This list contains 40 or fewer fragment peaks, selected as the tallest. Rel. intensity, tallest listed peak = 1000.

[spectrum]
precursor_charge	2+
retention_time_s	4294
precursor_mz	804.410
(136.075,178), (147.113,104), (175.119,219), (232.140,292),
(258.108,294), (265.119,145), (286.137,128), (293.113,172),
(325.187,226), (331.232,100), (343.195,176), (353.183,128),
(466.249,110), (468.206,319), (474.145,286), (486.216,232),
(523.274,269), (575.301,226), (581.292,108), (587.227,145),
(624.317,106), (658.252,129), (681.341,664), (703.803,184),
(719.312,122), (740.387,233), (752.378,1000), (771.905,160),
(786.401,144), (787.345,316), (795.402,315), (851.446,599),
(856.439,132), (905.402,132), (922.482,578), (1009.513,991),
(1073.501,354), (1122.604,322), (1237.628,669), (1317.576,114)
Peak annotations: y(1) at 175.119; y(2) at 232.140; b(3) at 258.108; GID internal at 286.137; b(4)-18 at 353.183; y(4) at 466.249; b(5)-18 at 468.206; b(5) at 486.216; y(5) at 523.274; b(6)-18 at 581.292; y(6) at 624.317; y(7) at 681.341; y(8) at 752.378; prec-18^2 at 795.402; y(9) at 851.446; b(9) at 856.439; y(10) at 922.482; y(11) at 1009.513; y(12) at 1122.604; y(13) at 1237.628
ID: EAGIDLSAVAGTGPHGR
Conf.: firm, 99%
Modifications: none | Formula: C67H110N22O24 | Calculated mass: 1606.8063 Da | Matched intensity: 67% | Measured neutral mass: 1606.805 Da

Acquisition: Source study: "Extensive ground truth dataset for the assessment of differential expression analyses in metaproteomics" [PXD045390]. For digestion, trypsin was used. Instrument: Orbitrap Exploris 480, HCD.